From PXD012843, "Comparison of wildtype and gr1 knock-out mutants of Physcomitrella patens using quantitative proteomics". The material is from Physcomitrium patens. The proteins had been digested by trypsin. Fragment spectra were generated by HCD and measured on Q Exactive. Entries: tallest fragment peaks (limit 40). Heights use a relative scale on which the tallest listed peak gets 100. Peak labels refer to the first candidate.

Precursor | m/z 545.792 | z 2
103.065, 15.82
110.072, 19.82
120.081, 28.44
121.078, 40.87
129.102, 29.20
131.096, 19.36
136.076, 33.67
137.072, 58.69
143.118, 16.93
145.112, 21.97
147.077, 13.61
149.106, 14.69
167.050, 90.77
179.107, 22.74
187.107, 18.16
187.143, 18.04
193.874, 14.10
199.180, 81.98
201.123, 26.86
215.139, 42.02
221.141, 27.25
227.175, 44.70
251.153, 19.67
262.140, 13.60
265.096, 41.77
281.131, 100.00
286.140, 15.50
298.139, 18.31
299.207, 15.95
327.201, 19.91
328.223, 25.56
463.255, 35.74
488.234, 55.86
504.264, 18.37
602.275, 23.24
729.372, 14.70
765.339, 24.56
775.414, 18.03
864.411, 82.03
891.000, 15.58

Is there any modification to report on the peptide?
No modification to report.

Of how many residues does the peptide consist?
9 residues in total.

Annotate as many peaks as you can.
y2 +DK 262.140
y4 +PE 488.234
y5 +N 602.275
y6 +Y 765.339
y7 +V 864.411
b2 +LL 227.175
y1-H2O 129.102
a2 199.180
imm. Y 136.076

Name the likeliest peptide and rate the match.
LLVYNPEDK - 0.99

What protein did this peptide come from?
Strictosidine synthase conserved region domain-containing protein (LOC112289917, A0A2K1L808), residues 244 to 252.

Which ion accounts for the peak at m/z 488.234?
The ion at m/z 488.234 is y4, corresponding to the last 4 residues (PEDK), charge 1+.

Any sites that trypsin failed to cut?
Missed cleavages: none.